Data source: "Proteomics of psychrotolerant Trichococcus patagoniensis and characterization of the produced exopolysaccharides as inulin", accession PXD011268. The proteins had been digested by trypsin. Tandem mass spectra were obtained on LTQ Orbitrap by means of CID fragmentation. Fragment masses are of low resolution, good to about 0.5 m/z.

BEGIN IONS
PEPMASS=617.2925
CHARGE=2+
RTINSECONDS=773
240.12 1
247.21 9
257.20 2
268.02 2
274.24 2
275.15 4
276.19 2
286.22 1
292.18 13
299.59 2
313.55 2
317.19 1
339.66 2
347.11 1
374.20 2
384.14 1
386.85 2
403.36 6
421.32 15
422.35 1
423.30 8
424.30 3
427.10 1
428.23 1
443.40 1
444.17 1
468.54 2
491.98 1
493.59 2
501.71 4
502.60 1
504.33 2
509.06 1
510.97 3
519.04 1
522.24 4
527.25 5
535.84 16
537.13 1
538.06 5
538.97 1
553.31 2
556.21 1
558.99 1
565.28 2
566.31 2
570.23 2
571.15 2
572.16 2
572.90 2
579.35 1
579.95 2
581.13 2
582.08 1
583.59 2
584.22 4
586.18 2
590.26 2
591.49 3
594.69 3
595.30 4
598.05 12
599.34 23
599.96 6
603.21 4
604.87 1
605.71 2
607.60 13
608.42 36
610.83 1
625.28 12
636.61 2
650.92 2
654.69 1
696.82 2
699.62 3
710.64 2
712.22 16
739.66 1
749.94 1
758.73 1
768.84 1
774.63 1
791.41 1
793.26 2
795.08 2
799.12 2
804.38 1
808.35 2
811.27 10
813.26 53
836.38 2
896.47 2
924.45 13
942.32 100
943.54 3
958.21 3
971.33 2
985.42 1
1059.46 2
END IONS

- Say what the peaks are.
  275.15 [b2-NH3], 292.18 [b2], 421.32 [b3], 422.35 [b3 iso1], 423.30 [y3], 424.30 [y3 iso1], 504.33 [b4-H2O], 522.24 [b4], 535.84 [y9(2+)], 538.06 [y4], 538.97 [y4 iso1], 608.42 [prec-H2O(2+)], 625.28 [y5], 712.22 [y6], 811.27 [b7], 813.26 [y7], 924.45 [y8-H2O], 942.32 [y8], 958.21 [b8], 1059.46 [b9]

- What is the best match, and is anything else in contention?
  1. YKETSSDFTR | very high

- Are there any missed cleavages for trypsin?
  n = 1; after K2.

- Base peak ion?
  The signal at m/z 942.32 is annotated y8: the last 8 residues (ETSSDFTR), charge 1+.